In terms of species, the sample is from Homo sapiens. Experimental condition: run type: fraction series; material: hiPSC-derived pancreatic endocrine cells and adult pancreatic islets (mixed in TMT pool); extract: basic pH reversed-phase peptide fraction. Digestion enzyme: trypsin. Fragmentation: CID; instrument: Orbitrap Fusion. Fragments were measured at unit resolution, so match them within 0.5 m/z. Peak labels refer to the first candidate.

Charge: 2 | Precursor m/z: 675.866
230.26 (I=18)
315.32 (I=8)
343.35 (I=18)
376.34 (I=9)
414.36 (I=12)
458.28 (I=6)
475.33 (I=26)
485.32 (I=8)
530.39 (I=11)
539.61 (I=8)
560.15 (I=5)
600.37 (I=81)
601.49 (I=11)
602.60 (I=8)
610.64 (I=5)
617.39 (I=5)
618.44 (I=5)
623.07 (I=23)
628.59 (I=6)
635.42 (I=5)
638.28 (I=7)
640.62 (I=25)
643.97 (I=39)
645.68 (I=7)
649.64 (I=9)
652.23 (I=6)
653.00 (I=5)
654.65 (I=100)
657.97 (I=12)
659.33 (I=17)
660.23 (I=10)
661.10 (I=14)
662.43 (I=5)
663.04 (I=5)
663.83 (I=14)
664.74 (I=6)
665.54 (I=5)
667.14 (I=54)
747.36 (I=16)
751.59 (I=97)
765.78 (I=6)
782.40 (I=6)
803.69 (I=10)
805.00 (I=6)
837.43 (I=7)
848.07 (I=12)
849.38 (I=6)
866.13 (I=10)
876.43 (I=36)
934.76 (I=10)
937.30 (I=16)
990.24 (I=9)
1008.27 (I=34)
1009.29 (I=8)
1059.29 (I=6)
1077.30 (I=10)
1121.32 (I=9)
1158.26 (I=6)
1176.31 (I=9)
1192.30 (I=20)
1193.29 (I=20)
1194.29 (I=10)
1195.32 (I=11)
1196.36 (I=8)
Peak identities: 751.59 y6 | 600.37 b4 | 667.14 prec-H2O(2+) | 876.43 b6 | 1008.27 y9 | 475.33 y4 | 343.35 b1 | 747.36 b5 | 937.30 y8 | 414.36 b2 | 601.49 b4+i | 376.34 y6(2+) | 1009.29 y9+i | 485.32 b3 | 315.32 a1 | 849.38 y7-NH3 | 458.28 y4-NH3
Ranking:
* (+229.16)-LAADFENSVR (99%)
Bond coverage: 6 of 9
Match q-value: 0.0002
Source protein: Antiviral innate immune response effector IFIT1 (IFIT1, P09914)
Position in protein: 466-475
Taxon: Homo sapiens
Neutral mass: 1349.717 Da
Order not shown by the fragments: N7-R10